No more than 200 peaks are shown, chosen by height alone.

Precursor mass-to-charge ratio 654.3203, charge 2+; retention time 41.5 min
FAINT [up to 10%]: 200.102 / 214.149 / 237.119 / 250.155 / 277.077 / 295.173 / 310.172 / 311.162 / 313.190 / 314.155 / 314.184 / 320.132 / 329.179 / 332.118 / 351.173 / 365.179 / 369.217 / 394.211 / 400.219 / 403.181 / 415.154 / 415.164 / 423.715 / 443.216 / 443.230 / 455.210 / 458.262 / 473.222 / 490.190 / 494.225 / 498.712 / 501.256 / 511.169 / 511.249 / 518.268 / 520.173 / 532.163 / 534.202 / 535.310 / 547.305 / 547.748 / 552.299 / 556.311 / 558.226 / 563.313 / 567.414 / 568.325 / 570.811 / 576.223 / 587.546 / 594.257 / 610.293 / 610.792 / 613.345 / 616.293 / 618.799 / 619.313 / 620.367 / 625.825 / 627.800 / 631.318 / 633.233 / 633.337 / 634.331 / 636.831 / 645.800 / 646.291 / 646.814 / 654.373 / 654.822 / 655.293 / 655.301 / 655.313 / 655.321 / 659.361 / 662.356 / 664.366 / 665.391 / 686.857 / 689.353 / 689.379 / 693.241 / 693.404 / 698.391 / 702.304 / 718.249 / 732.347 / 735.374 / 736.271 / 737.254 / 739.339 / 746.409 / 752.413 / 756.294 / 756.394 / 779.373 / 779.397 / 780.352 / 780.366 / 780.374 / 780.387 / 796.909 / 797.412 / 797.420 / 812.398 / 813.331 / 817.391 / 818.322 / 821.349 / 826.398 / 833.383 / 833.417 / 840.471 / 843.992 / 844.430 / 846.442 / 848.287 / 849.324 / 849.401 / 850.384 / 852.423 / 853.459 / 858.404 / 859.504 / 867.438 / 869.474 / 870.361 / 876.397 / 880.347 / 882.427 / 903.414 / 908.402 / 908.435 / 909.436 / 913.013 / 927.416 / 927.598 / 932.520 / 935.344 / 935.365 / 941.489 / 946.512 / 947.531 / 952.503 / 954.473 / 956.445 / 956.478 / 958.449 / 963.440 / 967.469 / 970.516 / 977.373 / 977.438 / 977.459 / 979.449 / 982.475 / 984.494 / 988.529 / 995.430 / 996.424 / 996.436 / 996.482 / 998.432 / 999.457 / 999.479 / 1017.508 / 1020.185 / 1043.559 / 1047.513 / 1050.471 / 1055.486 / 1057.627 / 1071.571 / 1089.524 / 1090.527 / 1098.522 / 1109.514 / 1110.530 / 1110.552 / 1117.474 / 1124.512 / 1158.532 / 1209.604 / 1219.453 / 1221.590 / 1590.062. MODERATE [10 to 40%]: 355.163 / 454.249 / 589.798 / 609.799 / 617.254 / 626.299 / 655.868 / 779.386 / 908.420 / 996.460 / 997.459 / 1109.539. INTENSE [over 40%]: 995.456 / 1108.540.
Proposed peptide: AQLSEDMC(+57.02)LIK (confident, 99%)
Chemical formula: C54H94N14O19S2; Calculated mass: 1306.6261 Da; Precursor mass error: -0.0 ppm; Bond coverage: 6 of 10; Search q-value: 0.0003; Taxon: Candidatus Lokiarchaeum; Order not shown by the fragments: D6-C8, L9-K11
Annotated peaks: 200.102: b2; 295.173: b3-H2O; 313.190: b3; 329.179: internal QLS; 400.219: b4; 511.249: b5-H2O; 609.799: y10-H2O^2; 610.293: y10-NH3^2; 610.792: y10-NH3^2 13C; 618.799: y10^2; 645.800: precursor-NH3^2; 779.373: y6; 908.420: y7; 935.365: b8; 977.438: y8-H2O; 995.456: y8; 996.460: y8 13C; 997.459: y8 13C2; 1108.540: y9; 1109.539: y9 13C; 1110.552: y9 13C2

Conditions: The sample derives from Candidatus Lokiarchaeum ossiferum. The study asks which proteins interact with the archaeal actin homologue (Lokiactin) in the Asgard archaeon Candidatus Lokiarchaeum ossiferum, as part of work on actin-dependent protrusion dynamics and crawling motility. Formaldehyde-crosslinked enrichment cultures were lysed, and Lokiactin complexes were immunoprecipitated with an anti-Lokiactin antibody, with IgG beads as the negative control, in replicate pull-downs. Recorded for this sample: material: formaldehyde-crosslinked cell lysate; treatment: anti-Lokiactin antibody pull-down; extract: immunoprecipitation, on-bead digest. Protease: trypsin. The mass spectrometer used for acquisition was timsTOF HT.